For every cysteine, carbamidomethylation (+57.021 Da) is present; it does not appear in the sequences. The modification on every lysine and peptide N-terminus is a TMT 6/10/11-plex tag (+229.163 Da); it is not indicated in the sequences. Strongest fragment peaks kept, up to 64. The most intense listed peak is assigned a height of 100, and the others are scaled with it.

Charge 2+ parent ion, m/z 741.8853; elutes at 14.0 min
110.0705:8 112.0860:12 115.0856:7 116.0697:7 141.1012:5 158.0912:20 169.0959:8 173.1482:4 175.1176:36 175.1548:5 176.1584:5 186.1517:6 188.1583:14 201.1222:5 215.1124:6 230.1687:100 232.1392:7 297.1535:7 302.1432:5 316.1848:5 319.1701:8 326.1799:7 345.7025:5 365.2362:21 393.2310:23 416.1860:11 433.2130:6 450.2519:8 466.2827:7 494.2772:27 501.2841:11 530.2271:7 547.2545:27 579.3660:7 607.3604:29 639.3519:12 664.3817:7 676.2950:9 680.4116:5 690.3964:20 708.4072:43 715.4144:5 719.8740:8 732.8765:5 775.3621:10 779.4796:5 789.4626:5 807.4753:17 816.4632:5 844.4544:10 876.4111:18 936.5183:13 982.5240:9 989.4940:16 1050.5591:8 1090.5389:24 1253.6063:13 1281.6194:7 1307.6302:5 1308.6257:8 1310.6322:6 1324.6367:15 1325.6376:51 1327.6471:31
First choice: YTLTVENNSGR
Certainty: 0.99
Modified residues: only the fixed ones
Elemental formula: C60[13C]4H104N17[15N]O22
Calculated monoisotopic mass: 1481.7677 Da
Error: -7.9 ppm
Matched intensity: 65%
Bond coverage: 10 of 10
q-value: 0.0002
Observed mass: 1481.756 Da
Order not fixed by the main ion series: none
Matched peaks:
m/z 230.1687: cleaved tag
m/z 708.4072: b4
m/z 175.1176: y1
m/z 607.3604: b3
m/z 494.2772: b2
m/z 547.2545: y5
m/z 1090.5389: y10
m/z 393.2310: b1
m/z 365.2362: a1
m/z 690.3964: b4-H2O
m/z 158.0912: y1-NH3
m/z 876.4111: y8
m/z 807.4753: b5
m/z 989.4940: y9
m/z 936.5183: b6
m/z 112.0860: immonium R-NH3
m/z 416.1860: y4-NH3
m/z 775.3621: y7
m/z 676.2950: y6
m/z 319.1701: y3
m/z 1050.5591: b7
m/z 232.1392: y2
m/z 579.3660: a3
m/z 466.2827: a2
m/z 530.2271: y5-NH3
m/z 433.2130: y4
m/z 215.1124: y2-NH3
m/z 732.8765: parent-H2O(2+)
m/z 680.4116: a4
m/z 789.4626: b5-H2O
m/z 316.1848: internal-TLT
m/z 779.4796: a5
m/z 201.1222: internal-TV
m/z 302.1432: y3-NH3

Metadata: Enzyme used for proteolysis: trypsin. Fragmentation type: HCD.